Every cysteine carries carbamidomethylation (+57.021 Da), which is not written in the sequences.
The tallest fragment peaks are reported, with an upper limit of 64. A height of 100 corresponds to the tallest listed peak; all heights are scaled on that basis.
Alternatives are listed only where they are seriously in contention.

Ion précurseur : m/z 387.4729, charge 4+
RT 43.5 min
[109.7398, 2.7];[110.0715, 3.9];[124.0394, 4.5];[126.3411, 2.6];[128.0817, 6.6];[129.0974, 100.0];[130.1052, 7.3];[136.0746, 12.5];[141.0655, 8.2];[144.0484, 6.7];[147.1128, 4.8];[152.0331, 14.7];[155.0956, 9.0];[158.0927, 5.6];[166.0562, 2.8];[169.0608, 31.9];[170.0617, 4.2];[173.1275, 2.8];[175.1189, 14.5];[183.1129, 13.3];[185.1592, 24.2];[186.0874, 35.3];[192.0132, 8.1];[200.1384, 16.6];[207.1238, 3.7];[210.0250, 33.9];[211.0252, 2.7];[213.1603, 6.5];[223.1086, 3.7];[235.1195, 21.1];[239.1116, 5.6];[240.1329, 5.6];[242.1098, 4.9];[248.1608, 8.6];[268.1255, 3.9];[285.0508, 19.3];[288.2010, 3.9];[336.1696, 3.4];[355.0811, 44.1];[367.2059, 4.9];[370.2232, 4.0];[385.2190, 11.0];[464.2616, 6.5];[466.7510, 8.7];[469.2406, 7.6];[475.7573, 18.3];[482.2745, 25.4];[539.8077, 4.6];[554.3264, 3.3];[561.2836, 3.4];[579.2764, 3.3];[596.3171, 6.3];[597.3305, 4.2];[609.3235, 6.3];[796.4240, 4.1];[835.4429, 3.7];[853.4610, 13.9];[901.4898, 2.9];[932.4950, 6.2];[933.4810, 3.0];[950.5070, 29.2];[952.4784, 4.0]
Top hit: GQVIAKPGSINPHTK
Probability correct: 0.99
Chemical formula: C68H115N21O20
Calculated monoisotopic mass: 1545.8627 Da
Explained intensity: 36%
Bond coverage: 10 of 14
Source protein: Elongation factor Tu (tuf, Q04N79)
Species: Streptococcus pneumoniae
Precursor neutral mass: 1545.862 Da
Stretches of unproven order: G1-Q2, V3-A5, S9-I10
Fragment annotation:
- 110.0715: H immonium
- 147.1128: y(1)
- 158.0927: a(2)
- 169.0608: b(2)-NH3
- 186.0874: b(2)
- 248.1608: y(2)
- 268.1255: b(3)-NH3
- 336.1696: internal-PHT
- 367.2059: y(3)-H2O
- 385.2190: y(3)
- 464.2616: y(4)-H2O
- 466.7510: y(9)-H2O^2
- 469.2406: internal-PGSIN
- 475.7573: y(9)^2
- 482.2745: y(4)
- 539.8077: y(10)^2
- 596.3171: y(5)
- 796.4240: y(7)
- 835.4429: y(8)-H2O
- 853.4610: y(8)
- 932.4950: y(9)-H2O
- 933.4810: y(9)-NH3
- 950.5070: y(9)

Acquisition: Species in the dataset: Streptococcus pneumoniae TIGR4 and Streptococcus pneumoniae D39. The protease here was trypsin. Acquisition was done on Q Exactive HF.